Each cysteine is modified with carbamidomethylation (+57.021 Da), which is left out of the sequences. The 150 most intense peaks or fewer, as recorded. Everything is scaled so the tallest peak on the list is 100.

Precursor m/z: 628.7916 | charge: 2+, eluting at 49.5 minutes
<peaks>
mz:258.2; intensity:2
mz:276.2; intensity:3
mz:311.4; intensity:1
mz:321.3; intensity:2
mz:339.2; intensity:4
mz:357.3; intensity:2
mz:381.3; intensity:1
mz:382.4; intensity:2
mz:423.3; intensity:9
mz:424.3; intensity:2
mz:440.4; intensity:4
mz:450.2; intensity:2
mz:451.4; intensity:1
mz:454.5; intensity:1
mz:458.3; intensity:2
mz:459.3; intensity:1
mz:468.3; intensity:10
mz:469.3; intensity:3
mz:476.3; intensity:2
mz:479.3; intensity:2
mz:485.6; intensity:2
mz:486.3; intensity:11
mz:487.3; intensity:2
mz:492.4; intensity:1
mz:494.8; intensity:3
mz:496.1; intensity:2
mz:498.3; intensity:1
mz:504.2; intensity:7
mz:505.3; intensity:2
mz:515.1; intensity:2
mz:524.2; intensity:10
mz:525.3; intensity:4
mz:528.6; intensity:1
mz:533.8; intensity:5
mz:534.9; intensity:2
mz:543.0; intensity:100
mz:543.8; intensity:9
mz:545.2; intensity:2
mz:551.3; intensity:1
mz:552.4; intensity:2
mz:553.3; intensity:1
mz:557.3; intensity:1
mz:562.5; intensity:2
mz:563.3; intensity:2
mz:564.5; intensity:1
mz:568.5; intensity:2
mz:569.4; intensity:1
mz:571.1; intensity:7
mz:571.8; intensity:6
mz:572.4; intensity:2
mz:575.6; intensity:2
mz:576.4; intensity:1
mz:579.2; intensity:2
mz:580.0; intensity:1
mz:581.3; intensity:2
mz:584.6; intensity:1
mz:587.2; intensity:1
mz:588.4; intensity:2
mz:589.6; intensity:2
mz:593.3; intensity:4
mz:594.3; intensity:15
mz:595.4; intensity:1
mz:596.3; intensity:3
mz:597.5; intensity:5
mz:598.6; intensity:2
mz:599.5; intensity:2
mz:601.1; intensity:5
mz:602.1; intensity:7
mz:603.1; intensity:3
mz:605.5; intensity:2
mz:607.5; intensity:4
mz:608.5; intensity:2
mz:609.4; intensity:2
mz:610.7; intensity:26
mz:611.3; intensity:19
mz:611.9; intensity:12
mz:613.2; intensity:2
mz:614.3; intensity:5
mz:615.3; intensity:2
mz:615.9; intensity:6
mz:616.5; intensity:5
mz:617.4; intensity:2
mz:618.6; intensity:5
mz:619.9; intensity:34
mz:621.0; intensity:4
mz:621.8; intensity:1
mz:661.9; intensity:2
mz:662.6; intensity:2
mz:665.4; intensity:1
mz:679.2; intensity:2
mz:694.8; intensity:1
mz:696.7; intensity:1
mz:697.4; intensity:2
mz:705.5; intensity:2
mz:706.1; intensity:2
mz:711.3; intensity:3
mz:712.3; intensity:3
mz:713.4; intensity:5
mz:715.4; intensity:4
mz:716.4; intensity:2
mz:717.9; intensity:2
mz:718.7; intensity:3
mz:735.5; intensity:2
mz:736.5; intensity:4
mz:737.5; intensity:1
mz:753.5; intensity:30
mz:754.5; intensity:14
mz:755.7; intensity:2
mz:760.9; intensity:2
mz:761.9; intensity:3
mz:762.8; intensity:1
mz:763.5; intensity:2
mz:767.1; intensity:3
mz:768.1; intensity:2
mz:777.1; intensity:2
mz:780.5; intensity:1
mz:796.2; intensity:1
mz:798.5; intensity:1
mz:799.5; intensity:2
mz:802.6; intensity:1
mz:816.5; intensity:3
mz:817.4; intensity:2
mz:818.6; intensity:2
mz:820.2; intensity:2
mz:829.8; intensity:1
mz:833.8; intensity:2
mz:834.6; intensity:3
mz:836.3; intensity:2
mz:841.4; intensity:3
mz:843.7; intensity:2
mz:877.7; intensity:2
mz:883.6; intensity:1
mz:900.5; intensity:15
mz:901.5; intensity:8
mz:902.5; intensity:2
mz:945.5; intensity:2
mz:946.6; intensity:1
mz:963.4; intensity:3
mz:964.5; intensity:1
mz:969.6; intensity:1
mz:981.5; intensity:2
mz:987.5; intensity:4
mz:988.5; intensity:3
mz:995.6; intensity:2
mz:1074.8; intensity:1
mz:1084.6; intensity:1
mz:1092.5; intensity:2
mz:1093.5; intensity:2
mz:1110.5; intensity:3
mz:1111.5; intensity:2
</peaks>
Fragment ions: 543.0 is y9^2+ | 619.9 is parent-18^2+ | 753.5 is y6 | 900.5 is y7 | 754.5 is y6 M+1 | 486.3 is b5-18 | 524.2 is y4 | 423.3 is y3 | 901.5 is y7 M+1 | 504.2 is b5 | 614.3 is b6-18 | 987.5 is y8 | 339.2 is b4-18 | 736.5 is y6-17 | 715.4 is b7-18 | 525.3 is y4 M+1 | 1110.5 is b10 | 816.5 is b8-18 | 988.5 is y8 M+1 | 963.4 is b9-18 | 276.2 is y2 | 735.5 is y6-18 | 1093.5 is b10-17 | 1111.5 is b10 M+1 | 505.3 is b5 M+1 | 424.3 is y3 M+1 | 716.4 is b7-18 M+1 | 737.5 is y6-17 M+1
Candidate peptides:
1. N(deam)GPSFQTTFEK 0.90
Modifications: deamidation on N1 | Formula: C56H81N13O20 | Matched intensity: 46% | Source protein: Intermembrane lipid transfer protein VPS13C (Vps13c, Q8BX70) | Residues: 1000-1010

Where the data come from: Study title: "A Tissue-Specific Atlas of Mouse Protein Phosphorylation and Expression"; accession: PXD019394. The analysed material came from Mus musculus. Sample conditions: run type: fraction series; material: brain; extract: whole proteome, in-gel tryptic digest; fraction: 1. enzyme=trypsin. Instrument: LTQ Orbitrap, CID. Expect fragment mass errors of up to 0.5 m/z.